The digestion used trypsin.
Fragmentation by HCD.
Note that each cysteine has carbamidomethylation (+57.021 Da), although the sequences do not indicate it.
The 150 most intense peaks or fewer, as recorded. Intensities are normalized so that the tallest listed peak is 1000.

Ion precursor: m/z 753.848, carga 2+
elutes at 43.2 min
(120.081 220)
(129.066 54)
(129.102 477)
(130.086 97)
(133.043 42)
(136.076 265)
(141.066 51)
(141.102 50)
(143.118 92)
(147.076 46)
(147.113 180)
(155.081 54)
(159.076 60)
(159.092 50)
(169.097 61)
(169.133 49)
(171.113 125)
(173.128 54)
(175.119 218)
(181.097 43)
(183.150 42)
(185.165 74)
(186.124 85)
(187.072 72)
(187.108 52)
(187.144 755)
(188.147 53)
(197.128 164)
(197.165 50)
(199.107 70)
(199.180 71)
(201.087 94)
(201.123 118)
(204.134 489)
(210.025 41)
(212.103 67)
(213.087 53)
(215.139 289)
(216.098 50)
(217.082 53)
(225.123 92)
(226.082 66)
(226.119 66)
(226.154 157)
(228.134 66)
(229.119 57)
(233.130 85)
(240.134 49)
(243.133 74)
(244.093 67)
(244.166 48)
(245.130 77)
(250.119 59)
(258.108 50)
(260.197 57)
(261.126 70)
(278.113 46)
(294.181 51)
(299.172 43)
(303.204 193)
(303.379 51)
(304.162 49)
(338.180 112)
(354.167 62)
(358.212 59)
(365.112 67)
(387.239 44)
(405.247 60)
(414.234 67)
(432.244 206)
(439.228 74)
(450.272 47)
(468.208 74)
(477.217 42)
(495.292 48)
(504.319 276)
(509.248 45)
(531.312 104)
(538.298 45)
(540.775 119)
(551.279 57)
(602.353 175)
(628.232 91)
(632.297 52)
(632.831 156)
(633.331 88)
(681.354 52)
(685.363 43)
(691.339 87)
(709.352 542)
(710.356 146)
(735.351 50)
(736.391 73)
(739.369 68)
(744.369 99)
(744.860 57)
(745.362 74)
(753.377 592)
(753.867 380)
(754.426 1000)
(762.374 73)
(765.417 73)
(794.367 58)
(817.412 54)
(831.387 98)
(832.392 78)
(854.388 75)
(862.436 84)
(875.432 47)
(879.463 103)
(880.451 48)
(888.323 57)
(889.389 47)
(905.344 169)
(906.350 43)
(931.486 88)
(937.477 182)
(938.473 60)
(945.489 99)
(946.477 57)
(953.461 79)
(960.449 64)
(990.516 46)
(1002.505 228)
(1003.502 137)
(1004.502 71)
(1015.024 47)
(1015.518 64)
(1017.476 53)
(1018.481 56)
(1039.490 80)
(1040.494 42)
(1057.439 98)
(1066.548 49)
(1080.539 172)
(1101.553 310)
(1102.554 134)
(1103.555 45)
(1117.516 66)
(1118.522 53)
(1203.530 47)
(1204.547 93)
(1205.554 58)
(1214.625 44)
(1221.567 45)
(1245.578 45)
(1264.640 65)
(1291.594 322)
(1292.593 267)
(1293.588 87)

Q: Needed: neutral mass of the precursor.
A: With 1.00728 as the proton mass, (m/z − 1.00728) × 2 = 1505.681 Da.

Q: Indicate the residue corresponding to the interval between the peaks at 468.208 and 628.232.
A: Delta = 160.024; match: cysteine (C) with carbamidomethylation (residue mass 160.031).

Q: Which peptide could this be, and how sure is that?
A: (-17.03)-QLENCNYAVEVGK, 99%

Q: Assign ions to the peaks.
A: {"204.134": "y2", "129.102": "y1-18", "136.076": "Y immonium", "432.244": "y4", "303.204": "y3", "147.113": "y1", "602.353": "y6", "905.344": "b7", "197.128": "a2", "531.312": "y5", "879.463": "y8", "1057.439": "b9-18", "130.086": "y1-17", "225.123": "b2", "628.232": "b5", "186.124": "y2-18", "862.436": "y8-17", "1039.490": "y9", "468.208": "b4", "765.417": "y7", "414.234": "y4-18", "354.167": "b3", "888.323": "b7-17", "187.108": "y2-17", "906.350": "b7 M+1", "1040.494": "y9 M+1", "133.043": "C(cam) immonium"}

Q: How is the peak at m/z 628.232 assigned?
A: The peak at m/z 628.232 belongs to b5, i.e. the first 5 residues (QLENC), charge 1+.

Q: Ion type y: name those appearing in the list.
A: y1, y2, y3, y4, y5, y6, y7, y8 and y9.